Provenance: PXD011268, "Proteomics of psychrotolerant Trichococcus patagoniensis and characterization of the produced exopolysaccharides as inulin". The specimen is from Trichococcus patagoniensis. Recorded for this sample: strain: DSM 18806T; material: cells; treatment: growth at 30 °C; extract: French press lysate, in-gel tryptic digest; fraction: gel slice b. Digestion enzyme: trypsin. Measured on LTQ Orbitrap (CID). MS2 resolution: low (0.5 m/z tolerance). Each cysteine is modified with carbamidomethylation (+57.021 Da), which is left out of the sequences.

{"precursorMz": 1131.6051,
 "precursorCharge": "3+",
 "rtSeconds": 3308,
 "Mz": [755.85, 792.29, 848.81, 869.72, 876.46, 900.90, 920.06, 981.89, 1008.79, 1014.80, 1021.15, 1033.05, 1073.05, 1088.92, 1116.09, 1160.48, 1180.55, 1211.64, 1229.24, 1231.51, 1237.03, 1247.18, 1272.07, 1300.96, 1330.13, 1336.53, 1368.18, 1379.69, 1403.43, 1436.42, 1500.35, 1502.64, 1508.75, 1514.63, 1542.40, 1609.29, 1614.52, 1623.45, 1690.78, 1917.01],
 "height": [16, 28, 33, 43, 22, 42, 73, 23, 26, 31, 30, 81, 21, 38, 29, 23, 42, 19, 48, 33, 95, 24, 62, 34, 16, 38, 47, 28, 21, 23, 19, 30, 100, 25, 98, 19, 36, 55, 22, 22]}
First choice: NLFLLTTKPVLYVANISEEDVIAGGDNEMVK (probable, 90%)
Calculated monoisotopic mass: 3391.7585 Da
Mass error: +10.3 ppm
From protein: Ribosome-binding ATPase YchF (ychF, A0A2T5IIE0)
Species: Trichococcus patagoniensis
Observed mass: 3391.793 Da
Peak identities:
1508.75: b28^2
1237.03: b22^2
1033.05: y10
920.06: y9
1623.45: b30^2
900.90: b16^2
1180.55: b21^2
1300.96: b24^2
1231.51: y23^2
1502.64: b13
792.29: y7
1008.79: b18^2
1247.18: y12
1403.43: b12
1330.13: b25^2